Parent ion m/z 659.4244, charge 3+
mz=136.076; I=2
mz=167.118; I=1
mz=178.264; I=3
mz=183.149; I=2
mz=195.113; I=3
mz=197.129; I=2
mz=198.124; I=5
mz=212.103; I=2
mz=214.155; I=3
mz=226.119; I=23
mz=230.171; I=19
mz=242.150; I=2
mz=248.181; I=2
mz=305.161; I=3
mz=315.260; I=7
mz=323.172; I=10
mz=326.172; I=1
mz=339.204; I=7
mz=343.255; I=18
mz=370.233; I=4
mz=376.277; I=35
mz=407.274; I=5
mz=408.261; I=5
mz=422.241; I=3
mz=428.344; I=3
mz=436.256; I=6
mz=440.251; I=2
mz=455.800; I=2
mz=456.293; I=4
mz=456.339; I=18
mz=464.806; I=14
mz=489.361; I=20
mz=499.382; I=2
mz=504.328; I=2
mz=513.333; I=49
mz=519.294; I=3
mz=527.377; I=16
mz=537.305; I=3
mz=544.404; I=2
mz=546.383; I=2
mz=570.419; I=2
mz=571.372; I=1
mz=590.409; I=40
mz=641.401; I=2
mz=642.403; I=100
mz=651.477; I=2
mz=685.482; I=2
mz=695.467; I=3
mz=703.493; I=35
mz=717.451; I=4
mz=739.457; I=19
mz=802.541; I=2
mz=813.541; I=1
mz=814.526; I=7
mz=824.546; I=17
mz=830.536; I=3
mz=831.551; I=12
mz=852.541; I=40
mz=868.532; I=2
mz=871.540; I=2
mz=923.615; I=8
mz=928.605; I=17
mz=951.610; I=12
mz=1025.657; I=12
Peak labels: 376.28 (y1 +K(+229.16)) | 489.36 (y2 +I) | 590.41 (y3 +T) | 703.49 (y4 +L) | 831.55 (y5 +Q) | 928.61 (y6 +P) | 464.81 (y6++) | 1025.66 (y7 +P) | 513.33 (y7++) | 343.26 (b1 +(+229.16)-L) | 456.34 (b2 +L) | 527.38 (b3 +A) | 642.40 (b4 +D) | 739.46 (b5 +P) | 852.54 (b6 +L) | 951.61 (b7 +V) | 685.48 (y4-H2O) | 813.54 (y5-H2O) | 814.53 (y5-NH3) | 407.27 (y5-H2O++) | 455.80 (y6-H2O++) | 456.29 (y6-NH3++) | 504.33 (y7-H2O++) | 315.26 (a1) | 428.34 (a2) | 499.38 (a3) | 824.55 (a6) | 923.62 (a7) | 167.12 (PP-CO internal) | 195.11 (PP internal) | 197.13 (VP internal) | 198.12 (PQ-CO internal) | 214.16 (QL-CO internal) | 226.12 (PQ internal) | 242.15 (QL internal) | 323.17 (PPQ internal) | 326.17 (DPL internal) | 339.20 (PQL internal) | 422.24 (VPPQ internal) | 436.26 (PPQL internal) | 440.25 (PQLT internal) | 537.31 (PPQLT internal) | 230.17 (intact tag)
Putative peptide: (+229.16)-LLADPLVPPQLTIK(+229.16) - high
Formula: C88[13C]8H164N18[15N]2O23
Calculated mass: 1975.2487 Da
Precursor error: +1.3 ppm
Backbone bonds with an ion: 13 of 13
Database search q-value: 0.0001
Precursor neutral mass: 1975.251 Da

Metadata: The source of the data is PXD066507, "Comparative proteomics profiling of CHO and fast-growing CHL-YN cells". Organism of origin: Cricetulus griseus. The study compares the proteomes of antibody-producing Chinese hamster lung (CHL-YN) cells, antibody-producing CHO-K1 cells and Chinese hamster lung tissue. The aim is to find which features of the fast-growing CHL-YN host come from the tissue and which are unique to the cell line. Biological triplicates of each group were TMT10plex-labelled, pooled and fractionated into 24 fractions, so each run holds all groups. The sample: tmt channels: CHO-K1-IgG cells, CHL-YN-IgG cells, lung tissue (triplicates); fraction: 24. The digest was prepared with trypsin. Spectra from Orbitrap Fusion Lumos, fragmentation method HCD.